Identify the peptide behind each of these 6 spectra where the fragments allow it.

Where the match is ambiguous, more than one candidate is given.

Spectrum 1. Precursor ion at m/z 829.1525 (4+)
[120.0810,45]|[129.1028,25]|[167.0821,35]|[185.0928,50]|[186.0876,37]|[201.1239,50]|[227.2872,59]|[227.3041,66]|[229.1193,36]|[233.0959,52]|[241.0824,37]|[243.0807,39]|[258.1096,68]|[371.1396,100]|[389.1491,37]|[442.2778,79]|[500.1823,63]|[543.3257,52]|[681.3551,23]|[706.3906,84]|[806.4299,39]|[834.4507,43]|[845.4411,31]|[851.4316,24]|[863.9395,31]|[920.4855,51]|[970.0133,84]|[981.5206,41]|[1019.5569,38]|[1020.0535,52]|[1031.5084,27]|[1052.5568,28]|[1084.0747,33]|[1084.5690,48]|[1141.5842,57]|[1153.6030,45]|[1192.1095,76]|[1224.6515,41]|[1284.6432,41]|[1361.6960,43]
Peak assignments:
y4: 442.2778
y5 +T: 543.3257
y6 +Y: 706.3906
y7 +Q: 834.4507
y8 +F: 981.5206
y9 +A: 1052.5568
y10 +T: 1153.6030
y11 +A: 1224.6515
y12 +H: 1361.6960
y12^2+: 681.3551
y14^2+ +HL: 806.4299
y15^2+ +D: 863.9395
y16^2+ +L: 920.4855
y17^2+ +V: 970.0133
y18^2+ +V: 1019.5569
y19^2+ +E: 1084.0747
y20^2+ +D: 1141.5842
y21^2+ +T: 1192.1095
y23^2+ +GQ: 1284.6432
b3 +EMQ: 389.1491
b2-H2O: 243.0807
b3-H2O: 371.1396
b4-H2O: 500.1823
a2: 233.0959
int. GQ: 186.0876
int. EV-CO: 201.1239
int. EV: 229.1193
int. QE: 258.1096
immonium F: 120.0810
y18^2+ 13C: 1020.0535
y19^2+ 13C: 1084.5690
Possible peptides: {"EMQEVEGQTDEVVLDHLHATAFQYTPLGR": 0.99}

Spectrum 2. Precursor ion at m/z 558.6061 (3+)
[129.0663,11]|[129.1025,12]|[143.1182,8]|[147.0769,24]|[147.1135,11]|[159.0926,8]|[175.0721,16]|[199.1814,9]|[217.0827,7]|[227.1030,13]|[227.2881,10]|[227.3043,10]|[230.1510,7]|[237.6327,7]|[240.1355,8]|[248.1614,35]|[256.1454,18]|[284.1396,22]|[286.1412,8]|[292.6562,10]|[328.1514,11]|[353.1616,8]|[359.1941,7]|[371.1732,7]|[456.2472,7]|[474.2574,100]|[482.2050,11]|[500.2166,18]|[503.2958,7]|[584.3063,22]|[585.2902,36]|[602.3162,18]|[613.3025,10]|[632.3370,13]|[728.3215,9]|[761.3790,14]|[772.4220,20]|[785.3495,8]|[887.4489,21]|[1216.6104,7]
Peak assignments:
y1 +K: 147.1135
y2 +T: 248.1614
y4 +PE: 474.2574
y4^2+: 237.6327
y5 +Q: 602.3162
y7 +GL: 772.4220
y8 +D: 887.4489
y11 +SEL: 1216.6104
b2 +SS: 175.0721
y1-H2O: 129.1025
y2-H2O: 230.1510
y3-H2O: 359.1941
y4-H2O: 456.2472
y5-H2O: 584.3063
y5-NH3: 585.2902
y5-H2O^2+: 292.6562
a2: 147.0769
int. SE: 217.0827
int. PE: 227.1030
int. PW-CO: 256.1454
int. PW: 284.1396
int. LDG: 286.1412
int. PET: 328.1514
int. SPW-H2O: 353.1616
int. SPW: 371.1732
int. PWSE: 500.2166
int. PWSEL: 613.3025
immonium W: 159.0926
Possible peptides: {"SSPWSELDGLQPETK": 0.99}

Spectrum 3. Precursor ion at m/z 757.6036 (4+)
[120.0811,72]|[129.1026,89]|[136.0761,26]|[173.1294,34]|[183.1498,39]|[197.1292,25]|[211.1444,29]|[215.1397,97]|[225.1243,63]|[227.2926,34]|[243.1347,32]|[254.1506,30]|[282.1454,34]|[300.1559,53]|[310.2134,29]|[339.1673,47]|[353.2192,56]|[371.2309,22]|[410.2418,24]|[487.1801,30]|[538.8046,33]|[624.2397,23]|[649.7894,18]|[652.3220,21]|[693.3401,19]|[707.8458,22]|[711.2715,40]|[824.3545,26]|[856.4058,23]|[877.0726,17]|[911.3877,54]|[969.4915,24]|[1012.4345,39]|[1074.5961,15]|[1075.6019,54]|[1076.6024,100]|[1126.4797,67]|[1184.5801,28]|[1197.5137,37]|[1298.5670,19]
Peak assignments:
y3 +YC[Methylthio]R: 487.1801
y4 +H: 624.2397
y5 +S: 711.2715
y6 +L: 824.3545
y7 +S: 911.3877
y8 +T: 1012.4345
y9 +N: 1126.4797
y10 +A: 1197.5137
y11 +T: 1298.5670
y11^2+: 649.7894
y23^3+: 877.0726
b2 +EL: 243.1347
b3 +G: 300.1559
b2-H2O: 225.1243
b3-H2O: 282.1454
a2: 215.1397
int. PI-CO: 183.1498
int. VP: 197.1292
int. PI: 211.1444
int. GVP: 254.1506
int. VPI: 310.2134
int. PIVMHD: 693.3401
immonium F: 120.0811
immonium Y: 136.0761
Possible peptides: {"ELGVPIVMHDYLTGGFTANTSLSHYC[Methylthio]R": 0.90}

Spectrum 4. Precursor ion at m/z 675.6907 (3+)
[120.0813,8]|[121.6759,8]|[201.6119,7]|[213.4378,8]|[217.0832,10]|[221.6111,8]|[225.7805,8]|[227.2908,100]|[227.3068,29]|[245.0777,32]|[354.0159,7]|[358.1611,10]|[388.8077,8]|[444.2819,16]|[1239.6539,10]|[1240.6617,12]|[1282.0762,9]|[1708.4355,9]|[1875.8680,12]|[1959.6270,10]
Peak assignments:
y4: 444.2819
y11: 1239.6539
b2 +DE: 245.0777
b3 +L: 358.1611
a2: 217.0832
y11 13C: 1240.6617
Possible peptides: {"DELIAMITDSIIEHPVTK": 0.60, "something unlisted": 0.40}

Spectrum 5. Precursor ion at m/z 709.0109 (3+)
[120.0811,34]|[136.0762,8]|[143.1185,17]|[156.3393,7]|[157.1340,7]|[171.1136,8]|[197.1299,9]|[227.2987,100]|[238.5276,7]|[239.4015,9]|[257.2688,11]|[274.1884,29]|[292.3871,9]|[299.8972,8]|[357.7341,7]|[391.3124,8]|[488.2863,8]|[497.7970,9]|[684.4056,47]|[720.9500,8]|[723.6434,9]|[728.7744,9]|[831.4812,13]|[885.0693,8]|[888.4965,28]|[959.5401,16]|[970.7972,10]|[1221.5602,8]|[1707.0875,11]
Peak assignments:
y2 +VR: 274.1884
y4 +VD: 488.2863
y6 +PV: 684.4056
y7 +F: 831.4812
y8 +G: 888.4965
y9 +A: 959.5401
b2 +GL: 171.1136
a2: 143.1185
int. PV: 197.1299
immonium F: 120.0811
Possible peptides: {"GLEEC[Methylthio]MSTGVLAGFPVVDVR": 0.90}

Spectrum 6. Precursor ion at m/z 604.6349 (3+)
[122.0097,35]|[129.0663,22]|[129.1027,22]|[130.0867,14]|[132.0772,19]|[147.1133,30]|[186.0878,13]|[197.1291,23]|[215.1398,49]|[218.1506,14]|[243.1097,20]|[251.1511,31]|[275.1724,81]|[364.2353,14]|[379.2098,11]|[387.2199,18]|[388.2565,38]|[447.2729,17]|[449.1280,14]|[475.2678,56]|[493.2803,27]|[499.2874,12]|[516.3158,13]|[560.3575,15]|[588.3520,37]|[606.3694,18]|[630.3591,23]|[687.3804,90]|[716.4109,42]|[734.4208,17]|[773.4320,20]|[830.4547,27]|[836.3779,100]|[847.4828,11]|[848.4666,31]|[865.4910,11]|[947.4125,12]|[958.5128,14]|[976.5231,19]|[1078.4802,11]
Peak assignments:
y1 +K: 147.1133
y2 +A: 218.1506
y3 +G: 275.1724
y4 +I: 388.2565
y5 +Q: 516.3158
y6 +N: 630.3591
y7 +G: 687.3804
y8 +C[Methylthio]: 836.3779
y11 +GGQ: 1078.4802
b4: 493.2803
b6 +IQ: 734.4208
b8 +GG: 848.4666
b9 +Q: 976.5231
y1-H2O: 129.1027
y1-NH3: 130.0867
y5-NH3: 499.2874
y9-NH3: 947.4125
b4-H2O: 475.2678
b5-H2O: 588.3520
b6-H2O: 716.4109
b7-H2O: 773.4320
b7-H2O^2+: 387.2199
b8-H2O: 830.4547
b9-H2O: 958.5128
a2: 215.1398
int. GA: 129.0663
int. QG: 186.0878
int. NQ: 243.1097
int. LH: 251.1511
int. ILH: 364.2353
int. HIQ: 379.2098
int. QC[Methylthio]GN: 449.1280
Possible peptides: {"EILHIQGGQC[Methylthio]GNQIGAK": 0.99}

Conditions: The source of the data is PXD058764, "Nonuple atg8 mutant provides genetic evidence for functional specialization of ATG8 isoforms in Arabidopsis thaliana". The sample was prepared from Arabidopsis thaliana. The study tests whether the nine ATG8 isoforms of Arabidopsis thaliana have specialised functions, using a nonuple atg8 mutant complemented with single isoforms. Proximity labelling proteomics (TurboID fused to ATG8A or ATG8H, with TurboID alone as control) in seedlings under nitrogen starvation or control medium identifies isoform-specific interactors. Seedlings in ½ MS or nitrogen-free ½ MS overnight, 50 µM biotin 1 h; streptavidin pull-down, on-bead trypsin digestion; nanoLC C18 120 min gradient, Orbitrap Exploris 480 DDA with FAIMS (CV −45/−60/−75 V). Conditions of this sample: strain: Col-0; material: seedlings, 7-day-old; extract: streptavidin pull-down of biotinylated proteins, on-bead trypsin digest. Digestion protease: trypsin. Fragmentation by HCD; spectra measured on Orbitrap Exploris 480.